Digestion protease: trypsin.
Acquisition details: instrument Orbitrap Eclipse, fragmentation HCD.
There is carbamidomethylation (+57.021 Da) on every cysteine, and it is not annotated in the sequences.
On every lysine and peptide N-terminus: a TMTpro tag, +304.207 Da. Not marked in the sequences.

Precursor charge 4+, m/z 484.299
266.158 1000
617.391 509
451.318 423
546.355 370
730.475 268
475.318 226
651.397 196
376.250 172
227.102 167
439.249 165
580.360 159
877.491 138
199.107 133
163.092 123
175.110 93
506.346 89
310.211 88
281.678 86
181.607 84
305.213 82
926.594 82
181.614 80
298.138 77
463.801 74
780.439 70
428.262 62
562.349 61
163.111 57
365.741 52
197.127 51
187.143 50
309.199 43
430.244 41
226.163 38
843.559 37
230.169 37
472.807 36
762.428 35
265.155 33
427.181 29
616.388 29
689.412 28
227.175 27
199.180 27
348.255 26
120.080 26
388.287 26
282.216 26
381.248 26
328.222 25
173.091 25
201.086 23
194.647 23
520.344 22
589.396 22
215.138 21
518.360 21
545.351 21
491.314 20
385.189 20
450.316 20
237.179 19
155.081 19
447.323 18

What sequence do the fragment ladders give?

The neutral mass is 1933.167 Da for the 4+ precursor at m/z 484.299.

y ladder, read from the C-terminal end, beginning with water plus a proton (19.018):
y1 451.318: +432.300 = K(+304.21)
y2 580.360: +129.042 = E
y3 651.397: +71.037 = A
y4 780.439: +129.042 = E
y5 877.491: +97.052 = P
MH+ - last y ion: 1056.68 = a gap (residues unknown)

b fragments, read from the N-terminus, starting with one proton (1.007):
b1 376.250: +375.243 = A with the terminal +304.21
b2 475.318: +99.068 = V
b3 546.355: +71.037 = A
b4 617.391: +71.036 = A
b5 730.475: +113.084 = L/I
b6 843.559: +113.084 = L/I

Across the two ladders, b 843.559 to the complement of y 877.491: 214.13 = maybe L/I + T; order not shown

Partial sequence: AVAALL[214.13 Da]PEAEK. L stands for leucine or isoleucine, which have the same mass.

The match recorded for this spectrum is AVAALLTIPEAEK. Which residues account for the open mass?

214.13 Da is TI, whose residues add up to 214.132.
Total: 1933.175 Da calculated, 1933.167 Da from the precursor.

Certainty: high, 99%
Explained peaks:
y1	451.318
y1^2	226.163
y2	580.360
y3	651.397
y4	780.439
y5	877.491
y5^2	439.249
b1	376.250
b2	475.318
b3	546.355
b4	617.391
b5	730.475
b6	843.559
y2-H2O	562.349
y2-H2O^2	281.678
y4-H2O	762.428
y5-H2O^2	430.244
b7-H2O	926.594
a1	348.255
a2	447.323
a3	518.360
a4	589.396
int. EA-CO	173.091
int. LT-CO	187.143
int. LT-H2O	197.127
int. PE-CO	199.107
int. LL-CO	199.180
int. EA	201.086
int. LT	215.138
int. PE	227.102
int. LL	227.175
int. PEA	298.138
int. LLT-H2O	310.211
int. LLT	328.222
int. PEAE	427.181
cleaved tag	305.213